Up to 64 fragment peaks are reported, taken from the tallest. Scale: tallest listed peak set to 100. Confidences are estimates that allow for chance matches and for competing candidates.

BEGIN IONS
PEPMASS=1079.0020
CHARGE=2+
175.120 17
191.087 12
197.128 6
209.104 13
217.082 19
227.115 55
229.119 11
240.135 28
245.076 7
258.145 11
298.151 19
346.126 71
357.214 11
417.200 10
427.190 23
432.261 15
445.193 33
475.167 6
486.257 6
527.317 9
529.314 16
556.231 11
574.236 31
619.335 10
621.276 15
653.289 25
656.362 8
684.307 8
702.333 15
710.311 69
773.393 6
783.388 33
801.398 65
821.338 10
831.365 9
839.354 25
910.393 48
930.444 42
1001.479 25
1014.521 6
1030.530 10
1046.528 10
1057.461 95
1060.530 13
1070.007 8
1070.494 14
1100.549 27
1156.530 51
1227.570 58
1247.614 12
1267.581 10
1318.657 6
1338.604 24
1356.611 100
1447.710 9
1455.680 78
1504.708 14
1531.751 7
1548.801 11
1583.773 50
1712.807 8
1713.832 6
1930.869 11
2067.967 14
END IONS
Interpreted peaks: {"227.115": "y2 +HA", "298.151": "y3 +A", "427.190": "y4 +E", "556.231": "y5 +E", "653.289": "y6 +P", "710.311": "y7 +G", "839.354": "y8 +E", "910.393": "y9 +A", "1057.461": "y10 +F", "1156.530": "y11 +V", "1227.570": "y12 +A", "1356.611": "y13 +E", "1455.680": "y14 +V", "1583.773": "y15 +K", "1712.807": "y16 +E", "217.082": "b2 +TD", "346.126": "b3 +E", "445.193": "b4 +V", "574.236": "b5 +E", "702.333": "b6 +K", "801.398": "b7 +V", "930.444": "b8 +E", "1001.479": "b9 +A", "1100.549": "b10 +V", "1247.614": "b11 +F", "1318.657": "b12 +A", "1447.710": "b13 +E", "1504.708": "b14 +G", "2067.967": "b19", "209.104": "y2-18", "821.338": "y8-18", "1338.604": "y13-18", "783.388": "b7-18", "417.200": "a4", "1070.007": "prec-18^2", "1070.494": "prec-17^2", "229.119": "int EV", "240.135": "int EK-18", "245.076": "int DE", "258.145": "int EK", "357.214": "int VEK", "486.257": "int EVEK"}
Interpretation: TDEVEKVEAVFAEGPEEAHA
Estimated probability: 0.99
PTMs: none; Chemical formula: C93H141N23O36; Error: -0.7 ppm; Bond coverage: 18 of 19; From protein: Trk system potassium uptake protein TrkA (trkA1, A0ABY3YXW0); Protein positions: 203-222; Taxon: Streptomyces rimosus; Precursor neutral mass: 2155.989 Da

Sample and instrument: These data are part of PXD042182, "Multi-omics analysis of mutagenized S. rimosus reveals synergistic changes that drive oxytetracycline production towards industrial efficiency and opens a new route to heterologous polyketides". Origin (species): Streptomyces rimosus subsp. rimosus. Digest: trypsin. The mass spectrometer was Q Exactive HF. Note that fragments of known charge are reported as if singly charged.